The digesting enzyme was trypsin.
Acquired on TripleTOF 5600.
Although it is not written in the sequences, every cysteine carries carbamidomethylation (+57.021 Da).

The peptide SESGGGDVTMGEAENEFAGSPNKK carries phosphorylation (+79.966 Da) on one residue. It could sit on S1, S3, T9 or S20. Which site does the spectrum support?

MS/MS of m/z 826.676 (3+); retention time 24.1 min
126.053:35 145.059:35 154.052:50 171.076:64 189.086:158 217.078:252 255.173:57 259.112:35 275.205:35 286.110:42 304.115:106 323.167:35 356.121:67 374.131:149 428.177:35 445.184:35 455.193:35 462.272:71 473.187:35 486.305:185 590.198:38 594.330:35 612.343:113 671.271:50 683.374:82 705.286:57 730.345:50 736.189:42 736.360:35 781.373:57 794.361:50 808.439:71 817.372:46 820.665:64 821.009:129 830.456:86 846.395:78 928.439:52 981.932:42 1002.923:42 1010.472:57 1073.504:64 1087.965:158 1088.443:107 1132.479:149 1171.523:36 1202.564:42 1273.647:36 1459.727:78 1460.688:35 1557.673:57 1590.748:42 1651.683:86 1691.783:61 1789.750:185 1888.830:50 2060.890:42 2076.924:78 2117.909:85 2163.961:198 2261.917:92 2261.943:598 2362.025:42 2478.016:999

Ion(s) y7 at 781.373, y8 at 928.439 and y14 at 1557.673: match for S20, no match for T9. The assignment to S20 agrees with b3 at 304.115, y21^2+ at 1087.965 and y16 at 1789.750, while the assignment to S3 does not. The modification must be on S20, not on S1, to fit b2 at 217.078, y16 at 1789.750 and y22 at 2261.943. It is on S20, making the peptide SESGGGDVTMGEAENEFAGS(+79.97)PNKK.

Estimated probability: 99%
Peak identities: 189.086 (a2) | 217.078 (b2) | 275.205 (y2) | 286.110 (b3-H2O) | 304.115 (b3) | 486.305 (y4) | 590.198 (b7) | 612.343 (y6-H3PO4) | 671.271 (b8-H2O) | 683.374 (y7-H3PO4) | 730.345 (y14-H3PO4^2+) | 781.373 (y7) | 820.665 (prec-H2O^3+) | 821.009 (prec-NH3^3+) | 830.456 (y8-H3PO4) | 846.395 (y16-H3PO4^2+) | 928.439 (y8) | 981.932 (y19-H3PO4^2+) | 1010.472 (y20-H3PO4^2+) | 1087.965 (y21^2+) | 1171.523 (y10) | 1202.564 (y11-H3PO4) | 1273.647 (y12-H3PO4) | 1557.673 (y14) | 1590.748 (y15-H3PO4) | 1691.783 (y16-H3PO4) | 1789.750 (y16) | 1888.830 (y17) | 2060.890 (y19) | 2076.924 (y21-H3PO4) | 2117.909 (y20) | 2163.961 (y22-H3PO4) | 2261.943 (y22) | 2478.016 (prec)